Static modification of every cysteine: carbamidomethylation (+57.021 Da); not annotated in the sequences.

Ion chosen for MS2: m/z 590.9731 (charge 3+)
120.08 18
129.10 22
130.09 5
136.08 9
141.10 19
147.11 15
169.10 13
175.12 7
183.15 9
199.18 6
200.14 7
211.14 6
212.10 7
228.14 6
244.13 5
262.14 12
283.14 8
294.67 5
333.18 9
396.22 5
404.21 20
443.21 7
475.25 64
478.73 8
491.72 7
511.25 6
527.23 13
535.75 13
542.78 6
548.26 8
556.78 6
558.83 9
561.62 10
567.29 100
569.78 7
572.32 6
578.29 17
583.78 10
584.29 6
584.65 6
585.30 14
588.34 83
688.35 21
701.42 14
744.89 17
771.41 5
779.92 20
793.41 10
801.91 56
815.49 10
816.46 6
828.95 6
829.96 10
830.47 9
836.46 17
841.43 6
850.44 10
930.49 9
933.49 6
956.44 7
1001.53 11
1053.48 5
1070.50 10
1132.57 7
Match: APNLDKMADNLLAAADK, very high
PTMs: none
Calculated mass: 1769.8982 Da
Mass error: -0.4 ppm
Intensity explained: 72%
Cleavages seen: 16 of 16
Neutral mass: 1769.897 Da
Ions assigned:
129.10: y1-H2O
130.09: y1-NH3
141.10: a2
147.11: y1
169.10: b2
200.14: int(NL-CO)
212.10: int(PN)
228.14: int(NL)
244.13: y2-H2O
262.14: y2
283.14: b3
294.67: y6++
333.18: y3
396.22: b4
404.21: y4
475.25: y5
478.73: b9++
511.25: b5
527.23: b10-NH3++
535.75: b10++
567.29: y16+++
583.78: b11-NH3++
585.30: precursor-NH3+++
588.34: y6
688.35: y13++
701.42: y7
744.89: y14++
801.91: y15++
841.43: b8
850.44: y16++
930.49: y9
956.44: b9
1001.53: y10
1053.48: b10-NH3
1070.50: b10
1132.57: y11

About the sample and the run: Recorded for this sample: run type: standard. Tandem mass spectra were obtained by HCD. The peptides are synthetic standards.